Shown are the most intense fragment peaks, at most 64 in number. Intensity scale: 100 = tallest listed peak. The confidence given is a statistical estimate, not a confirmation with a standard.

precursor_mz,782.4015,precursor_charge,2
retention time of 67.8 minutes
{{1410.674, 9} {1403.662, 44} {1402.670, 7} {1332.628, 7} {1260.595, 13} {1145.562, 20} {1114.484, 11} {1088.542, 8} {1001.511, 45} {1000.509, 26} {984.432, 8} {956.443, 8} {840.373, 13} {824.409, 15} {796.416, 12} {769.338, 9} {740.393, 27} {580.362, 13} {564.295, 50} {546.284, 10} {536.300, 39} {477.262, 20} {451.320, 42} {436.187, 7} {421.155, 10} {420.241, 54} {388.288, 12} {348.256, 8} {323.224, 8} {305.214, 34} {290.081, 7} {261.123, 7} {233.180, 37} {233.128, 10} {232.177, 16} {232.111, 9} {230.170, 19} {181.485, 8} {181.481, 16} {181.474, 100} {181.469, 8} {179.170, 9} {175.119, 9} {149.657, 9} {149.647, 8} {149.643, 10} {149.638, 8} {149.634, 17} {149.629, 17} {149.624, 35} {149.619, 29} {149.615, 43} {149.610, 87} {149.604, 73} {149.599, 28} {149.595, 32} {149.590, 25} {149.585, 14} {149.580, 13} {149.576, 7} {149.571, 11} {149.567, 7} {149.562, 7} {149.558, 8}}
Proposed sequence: (tmtpro)-DGSPYC(cam)EK(tmtpro), very strong, 99%
Formula: C55[13C]14H108N12[15N]4O22S
Calculated monoisotopic mass: 1562.7896 Da
Explained intensity: 27%
Bond coverage: 6 of 7
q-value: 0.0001
Measured neutral mass: 1562.788 Da
Stretches of unproven order: P4-Y5
Peaks accounted for: 420.241 [b1], 564.295 [b3], 451.320 [y1], 536.300 [a3], 305.214 [intact tag], 740.393 [y3], 1000.509 [y5], 477.262 [b2], 824.409 [b5], 580.362 [y2], 796.416 [a5], 421.155 [int PYC(cam)], 546.284 [b3-H2O]

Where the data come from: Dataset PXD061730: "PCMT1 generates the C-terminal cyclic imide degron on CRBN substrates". Species listed for the study: Homo sapiens and Mus musculus. The sample: run type: fraction series; material: hippocampus; tmt channels: wild type and Crbn knockout mice (4 each); fraction: 14. Digestion protease: trypsin. Tandem mass spectra were obtained on Orbitrap Eclipse by means of HCD fragmentation.